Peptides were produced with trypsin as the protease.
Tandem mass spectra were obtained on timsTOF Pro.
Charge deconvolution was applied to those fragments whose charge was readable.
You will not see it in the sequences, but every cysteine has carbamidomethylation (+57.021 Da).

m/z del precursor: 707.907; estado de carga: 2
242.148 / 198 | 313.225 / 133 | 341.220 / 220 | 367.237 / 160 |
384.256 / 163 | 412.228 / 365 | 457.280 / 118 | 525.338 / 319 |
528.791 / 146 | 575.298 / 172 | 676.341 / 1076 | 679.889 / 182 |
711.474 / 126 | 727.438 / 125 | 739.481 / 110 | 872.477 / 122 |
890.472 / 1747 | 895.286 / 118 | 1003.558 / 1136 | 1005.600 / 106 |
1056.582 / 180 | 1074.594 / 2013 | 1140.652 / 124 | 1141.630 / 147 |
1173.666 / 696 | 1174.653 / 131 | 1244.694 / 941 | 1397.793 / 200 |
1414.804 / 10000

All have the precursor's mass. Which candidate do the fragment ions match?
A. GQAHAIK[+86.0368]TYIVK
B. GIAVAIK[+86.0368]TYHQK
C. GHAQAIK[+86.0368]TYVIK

Answer: B (GIAVAIK[+86.0368]TYHQK). The matched b and y ions number 0 for A, 13 for B and 0 for C.

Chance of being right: 90%
Explained peaks: 1414.80 (p), 1074.59 (y8), 890.47 (y6), 1003.56 (y7), 676.34 (y5), 1244.69 (y10), 1173.67 (y9), 412.23 (y3), 525.34 (b6), 341.22 (b4), 242.15 (b3), 1056.58 (y8-H2O), 575.30 (y4), 528.79 (y8-H2O++), 313.23 (a4), 711.47 (a7), 1140.65 (b10), 872.48 (y6-H2O), 739.48 (b7)